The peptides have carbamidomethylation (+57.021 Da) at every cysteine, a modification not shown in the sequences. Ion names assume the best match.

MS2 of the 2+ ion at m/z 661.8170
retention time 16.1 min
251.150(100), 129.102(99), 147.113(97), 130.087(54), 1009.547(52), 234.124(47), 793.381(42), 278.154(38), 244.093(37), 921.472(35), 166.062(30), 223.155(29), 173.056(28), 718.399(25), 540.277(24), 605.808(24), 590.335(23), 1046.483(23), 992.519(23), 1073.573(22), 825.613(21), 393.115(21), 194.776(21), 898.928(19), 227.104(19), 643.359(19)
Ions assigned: y1+ (147.11); y2+ (278.15); y7+ (793.38); y8+ (921.47); y9+ (992.52); y10++ (540.28); b2+ (173.06); b3+ (244.09); y1-H2O+ (129.10); y1-NH3+ (130.09)
Rank 1: GDASAKDIDTAMK
Estimated probability: 99%
Modifications: none | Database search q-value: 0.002 | Neutral mass: 1321.619 Da | Order not shown by the fragments: G1-D2, D7-A11

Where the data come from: Digestion was done with trypsin. The data come from Q Exactive HF.